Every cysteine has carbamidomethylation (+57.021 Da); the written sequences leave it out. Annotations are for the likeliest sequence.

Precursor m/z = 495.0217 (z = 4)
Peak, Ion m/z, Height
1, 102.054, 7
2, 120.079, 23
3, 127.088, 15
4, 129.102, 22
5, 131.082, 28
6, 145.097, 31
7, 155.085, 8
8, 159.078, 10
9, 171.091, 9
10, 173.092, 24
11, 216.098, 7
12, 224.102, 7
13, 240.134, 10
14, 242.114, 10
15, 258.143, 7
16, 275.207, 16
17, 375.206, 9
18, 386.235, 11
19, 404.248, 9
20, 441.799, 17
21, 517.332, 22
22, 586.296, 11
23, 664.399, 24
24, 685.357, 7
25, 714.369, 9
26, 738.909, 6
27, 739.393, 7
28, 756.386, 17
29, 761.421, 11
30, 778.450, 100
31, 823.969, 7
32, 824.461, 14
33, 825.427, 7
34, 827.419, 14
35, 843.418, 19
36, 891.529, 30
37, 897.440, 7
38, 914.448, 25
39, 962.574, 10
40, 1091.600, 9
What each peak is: 275.207 y2 +KK | 404.248 y3 +E | 517.332 y4 +L | 664.399 y5 +F | 778.450 y6 +N | 891.529 y7 +I | 962.574 y8 +A | 1091.600 y9 +E | 738.909 y12(2+) +KEQ | 823.969 y14(2+) +GL | 173.092 b2 +AT | 129.102 y1-18 | 386.235 y3-18 | 761.421 y6-17 | 242.114 b3-18 | 843.418 b16-17(2+) | 145.097 a2 | 131.082 int SA-28 | 159.078 int SA | 216.098 int SAG | 240.134 int KE-18 | 258.143 int KE | 102.054 imm(E) | 120.079 imm(F)
Call: ATSAGLKEQEAINFLEKK, almost certain, 99%
Modifications: none; Precursor error: -0.1 ppm; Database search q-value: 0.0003; Protein's organism: Cucumis melo

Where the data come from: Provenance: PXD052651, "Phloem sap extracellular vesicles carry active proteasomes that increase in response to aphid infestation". The sample derives from Cucumis melo var. momordica. Phloem sap EVs purified, processed by automated SP3 on carboxylate magnetic beads, trypsin digested; nanoLC C18 60 min gradient on TripleTOF 6600plus, data-dependent acquisition. Experimental condition: material: phloem sap extracellular vesicles. Proteins were digested with trypsin. Measured on TripleTOF 5600.